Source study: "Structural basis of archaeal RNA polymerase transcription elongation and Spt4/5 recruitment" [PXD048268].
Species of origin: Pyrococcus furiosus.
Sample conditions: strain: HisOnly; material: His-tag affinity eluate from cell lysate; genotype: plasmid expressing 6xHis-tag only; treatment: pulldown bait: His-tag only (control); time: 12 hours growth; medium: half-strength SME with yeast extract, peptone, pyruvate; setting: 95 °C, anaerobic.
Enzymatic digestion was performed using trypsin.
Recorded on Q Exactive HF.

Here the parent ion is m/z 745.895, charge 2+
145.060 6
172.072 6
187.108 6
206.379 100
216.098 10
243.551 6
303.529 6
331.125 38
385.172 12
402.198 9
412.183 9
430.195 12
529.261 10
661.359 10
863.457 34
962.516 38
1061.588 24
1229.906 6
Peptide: SGADVVVTTGGTGITR
Certainty: probable
Mods: none
Explained intensity: 58%
Bond coverage: 7 of 15
Taxon: Pyrococcus furiosus
Stretches of unproven order: S1-G2, G10-R16
Annotation: {"145.060": "b2", "216.098": "b3", "331.125": "b4", "402.198": "a5", "412.183": "b5-H2O", "430.195": "b5", "529.261": "b6", "661.359": "y7", "863.457": "y9", "962.516": "y10", "1061.588": "y11"}